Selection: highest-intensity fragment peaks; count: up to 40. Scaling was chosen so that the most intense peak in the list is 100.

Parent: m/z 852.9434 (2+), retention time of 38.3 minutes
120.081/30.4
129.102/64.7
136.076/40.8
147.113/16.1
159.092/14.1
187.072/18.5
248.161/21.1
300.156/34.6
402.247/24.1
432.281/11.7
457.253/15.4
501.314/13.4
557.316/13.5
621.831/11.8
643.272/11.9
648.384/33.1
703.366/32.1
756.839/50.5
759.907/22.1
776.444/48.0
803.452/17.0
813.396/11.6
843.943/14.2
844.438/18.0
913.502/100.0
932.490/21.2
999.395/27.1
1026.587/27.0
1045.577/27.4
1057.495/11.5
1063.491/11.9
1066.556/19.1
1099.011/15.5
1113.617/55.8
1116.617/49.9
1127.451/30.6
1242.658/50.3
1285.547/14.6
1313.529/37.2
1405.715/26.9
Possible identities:
1) GELYESIHQFVGGLR - 99%
Mods: none
Molecular formula: C77H117N21O23
Calculated mass: 1703.8631 Da
Precursor mass error: +5.4 ppm
Matched intensity: 58%
Cleavages seen: 10 of 14
From protein: Inosine-5'-monophosphate dehydrogenase (guaB, F0RFY9)
Location: 429-443
Taxon: Cellulophaga lytica
Ion assignments:
120.081/30.4 <immonium F>
129.102/64.7 <?>
136.076/40.8 <immonium Y>
147.113/16.1 <?>
159.092/14.1 <?>
187.072/18.5 <b2>
248.161/21.1 <?>
300.156/34.6 <b3>
402.247/24.1 <y4>
432.281/11.7 <?>
457.253/15.4 <y8(2+)>
501.314/13.4 <y5>
557.316/13.5 <y10(2+)>
621.831/11.8 <y11(2+)>
643.272/11.9 <?>
648.384/33.1 <y6>
703.366/32.1 <y12(2+)>
756.839/50.5 <?>
759.907/22.1 <y13(2+)>
776.444/48.0 <y7>
803.452/17.0 <?>
813.396/11.6 <?>
843.943/14.2 <p-18(2+)>
844.438/18.0 <p-18(2+) iso1>
913.502/100.0 <y8>
932.490/21.2 <?>
999.395/27.1 <?>
1026.587/27.0 <y9>
1045.577/27.4 <?>
1057.495/11.5 <b9>
1063.491/11.9 <?>
1066.556/19.1 <?>
1099.011/15.5 <?>
1113.617/55.8 <y10>
1116.617/49.9 <?>
1127.451/30.6 <?>
1242.658/50.3 <y11>
1285.547/14.6 <?>
1313.529/37.2 <?>
1405.715/26.9 <y12>
Likely co-fragmented peptide: YGFDGMRGDQWKALELEEALTK, charge 3, m/z 853.09; its peaks: y1 147.113, y2 248.161, y4 432.281, y7 803.452, y8 932.490, b9 999.395, y9 1045.577, y10 1116.617

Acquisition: Species in the dataset: Cellulophaga lytica and Pseudosulfitobacter pseudonitzschiae. Conditions of this sample: material: cells from agar colonies; medium: RMAR agar (1.2% agar). Protease: trypsin. Acquired on Orbitrap Exploris 480 with HCD.